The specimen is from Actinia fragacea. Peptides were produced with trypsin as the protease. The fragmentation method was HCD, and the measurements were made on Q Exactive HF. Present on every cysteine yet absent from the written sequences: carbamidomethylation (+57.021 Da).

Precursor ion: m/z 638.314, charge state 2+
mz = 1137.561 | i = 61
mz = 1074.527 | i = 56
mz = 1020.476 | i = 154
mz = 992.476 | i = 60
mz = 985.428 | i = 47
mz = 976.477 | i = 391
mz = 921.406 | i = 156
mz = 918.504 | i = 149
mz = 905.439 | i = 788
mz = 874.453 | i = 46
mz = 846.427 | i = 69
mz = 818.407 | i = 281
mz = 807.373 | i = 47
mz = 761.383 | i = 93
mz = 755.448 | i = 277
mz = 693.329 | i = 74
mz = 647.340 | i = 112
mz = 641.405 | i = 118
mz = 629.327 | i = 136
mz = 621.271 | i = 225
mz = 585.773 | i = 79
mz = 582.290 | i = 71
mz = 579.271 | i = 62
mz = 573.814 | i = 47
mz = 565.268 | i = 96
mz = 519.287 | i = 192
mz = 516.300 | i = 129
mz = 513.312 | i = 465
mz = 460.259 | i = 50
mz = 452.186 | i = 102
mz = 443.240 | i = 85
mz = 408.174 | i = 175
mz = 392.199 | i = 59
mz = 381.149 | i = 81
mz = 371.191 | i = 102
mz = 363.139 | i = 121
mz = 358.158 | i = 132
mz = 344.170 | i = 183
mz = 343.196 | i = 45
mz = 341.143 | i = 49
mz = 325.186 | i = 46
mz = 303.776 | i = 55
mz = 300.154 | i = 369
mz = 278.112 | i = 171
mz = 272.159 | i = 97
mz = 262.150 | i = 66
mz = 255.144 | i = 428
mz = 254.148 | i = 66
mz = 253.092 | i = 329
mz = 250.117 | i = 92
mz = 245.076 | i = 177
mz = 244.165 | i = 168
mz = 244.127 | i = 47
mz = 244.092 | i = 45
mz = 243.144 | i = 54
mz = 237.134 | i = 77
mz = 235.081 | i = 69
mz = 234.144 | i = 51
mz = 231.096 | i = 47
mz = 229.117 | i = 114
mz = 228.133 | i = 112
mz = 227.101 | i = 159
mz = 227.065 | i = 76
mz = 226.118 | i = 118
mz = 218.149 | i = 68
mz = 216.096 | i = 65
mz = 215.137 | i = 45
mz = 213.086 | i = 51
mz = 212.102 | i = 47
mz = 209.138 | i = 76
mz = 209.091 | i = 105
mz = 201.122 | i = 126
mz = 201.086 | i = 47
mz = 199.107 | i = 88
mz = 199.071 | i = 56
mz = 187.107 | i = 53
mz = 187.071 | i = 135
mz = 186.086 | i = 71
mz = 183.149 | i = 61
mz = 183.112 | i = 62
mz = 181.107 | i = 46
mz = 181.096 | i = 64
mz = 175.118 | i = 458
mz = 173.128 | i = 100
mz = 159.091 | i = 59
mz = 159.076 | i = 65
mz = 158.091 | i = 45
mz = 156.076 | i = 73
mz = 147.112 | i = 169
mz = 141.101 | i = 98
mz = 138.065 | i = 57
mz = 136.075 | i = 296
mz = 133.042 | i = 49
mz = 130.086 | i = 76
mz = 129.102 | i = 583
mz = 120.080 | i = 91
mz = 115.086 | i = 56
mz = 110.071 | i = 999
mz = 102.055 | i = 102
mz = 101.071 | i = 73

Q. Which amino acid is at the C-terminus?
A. Arginine, symbol R.

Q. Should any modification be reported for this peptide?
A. No.

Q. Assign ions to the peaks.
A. 175.12 -> y1+ +R; 262.15 -> y2+ +S; 519.29 -> y5+ +GSL; 647.34 -> y6+ +Q; 761.38 -> y7+ +N; 818.41 -> y8+ +G; 905.44 -> y9+ +S; 976.48 -> y10+ +A; 187.07 -> b2+ +AD; 300.15 -> b3+ +L; 371.19 -> b4+ +A; 158.09 -> y1-NH3+; 159.08 -> a2+; 272.16 -> a3+; 343.20 -> a4+; 216.10 -> internal ASG; 101.07 -> imm(Q)

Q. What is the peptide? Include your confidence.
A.
1. ADLASGNQGSLSR	99%